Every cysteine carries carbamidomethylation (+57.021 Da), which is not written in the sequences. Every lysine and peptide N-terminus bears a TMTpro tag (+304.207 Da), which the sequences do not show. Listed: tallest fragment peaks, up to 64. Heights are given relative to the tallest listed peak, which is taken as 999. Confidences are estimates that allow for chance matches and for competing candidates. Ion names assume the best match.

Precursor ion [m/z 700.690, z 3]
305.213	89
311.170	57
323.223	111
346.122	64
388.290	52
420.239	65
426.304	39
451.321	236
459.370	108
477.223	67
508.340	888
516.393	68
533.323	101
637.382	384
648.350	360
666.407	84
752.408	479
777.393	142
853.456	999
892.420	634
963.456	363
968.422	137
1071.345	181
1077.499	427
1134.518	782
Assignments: y5 = 853.456, y2 = 508.340, b8 = 1134.518, b5 = 892.420, y4 = 752.408, b7 = 1077.499, y3 = 637.382, b6 = 963.456, b3 = 648.350, y1 = 451.321, b4 = 777.393, b2 = 533.323, whole tag = 305.213, b1 = 420.239, int. TDE = 346.122
ID: DLDEDANGITDEGK, probability 0.99
Elemental formula: C75[13C]14H144N18[15N]4O35; Calculated mass: 2099.0516 Da; Cleavages seen: 13 of 13; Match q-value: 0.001; Observed mass: 2099.048 Da; Residues whose order the peaks leave open: none

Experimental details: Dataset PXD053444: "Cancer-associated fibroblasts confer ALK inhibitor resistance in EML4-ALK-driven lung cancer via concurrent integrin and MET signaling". This sample is of Homo sapiens origin. Sample details: run type: fraction series; extract: whole proteome (no phospho-enrichment); tmt channels: vehicle (DMSO) or ALK inhibitor (AL1), monoculture or coculture with fibroblasts, 4 replicates each; fraction: 01. The digest was prepared with trypsin. The measurements were made on Q Exactive.